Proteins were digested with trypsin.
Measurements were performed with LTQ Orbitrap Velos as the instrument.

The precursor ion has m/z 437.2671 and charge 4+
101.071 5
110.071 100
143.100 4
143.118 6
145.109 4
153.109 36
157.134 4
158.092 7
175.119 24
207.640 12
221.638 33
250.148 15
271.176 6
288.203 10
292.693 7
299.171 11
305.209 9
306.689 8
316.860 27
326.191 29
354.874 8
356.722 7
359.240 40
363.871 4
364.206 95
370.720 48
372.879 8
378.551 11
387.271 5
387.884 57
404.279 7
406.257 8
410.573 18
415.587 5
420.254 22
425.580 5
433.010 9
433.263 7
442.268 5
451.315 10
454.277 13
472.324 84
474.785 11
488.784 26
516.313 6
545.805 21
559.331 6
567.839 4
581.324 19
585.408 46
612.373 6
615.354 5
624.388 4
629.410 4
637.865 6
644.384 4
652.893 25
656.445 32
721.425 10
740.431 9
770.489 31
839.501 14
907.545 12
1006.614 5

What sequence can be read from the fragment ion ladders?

The neutral mass calculated from the precursor m/z 437.2671 and charge 4+ is 1745.039 Da.

The y ladder begins at 19.018 (water plus a proton) and is read from the C-terminus:
y1 175.119: +156.101 = R
y2 288.203: +113.084 = L/I
y3 359.240: +71.037 = A
y4 472.324: +113.084 = L/I
y5 585.408: +113.084 = L/I
y6 656.445: +71.037 = A
y7 770.489: +114.044 = N
y8 907.545: +137.056 = H
y9 1006.614: +99.069 = V
Gap from the last y ion to MH+: 739.43 = a gap, not read here

The b ions, taken from the N-terminus, build up from a proton (1.007):
b1 442.268: +441.261 = H with the terminal +304.21
b3 612.373: +170.105 = maybe A + V, or G + L/I; order not shown
b4 740.431: +128.058 = Q
b5 839.501: +99.070 = V

Result: [iTRAQ8plex]-H[gap 170.105]QVHNALLALR, incomplete where a mass is shown. L is written for L/I.

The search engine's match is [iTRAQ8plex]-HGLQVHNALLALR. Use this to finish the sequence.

GL weighs 170.106, for the gap of 170.105.
The peptide's calculated mass is 1745.037 Da.

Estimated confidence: very strong
Fragment ions:
y1	175.119
y2	288.203
y3	359.240
y4	472.324
y5	585.408
y6	656.445
y7	770.489
y8	907.545
y8++	454.277
y9	1006.614
y10++	567.839
y11++	624.388
y12++	652.893
b1	442.268
b1++	221.638
b2++	250.148
b3	612.373
b3++	306.689
b4	740.431
b4++	370.720
b5	839.501
b5++	420.254
b6++	488.784
b6+++	326.191
b7++	545.805
b7+++	364.206
b8++	581.324
b8+++	387.884
b9++	637.865
b9+++	425.580
y1-NH3	158.092
y2-NH3	271.176
y10-NH3++	559.331
y12-NH3++	644.384
precursor-NH3++++	433.010
int(GLQ)	299.171
immonium Q	101.071
immonium H	110.071
precursor-NH3++++ 13C	433.263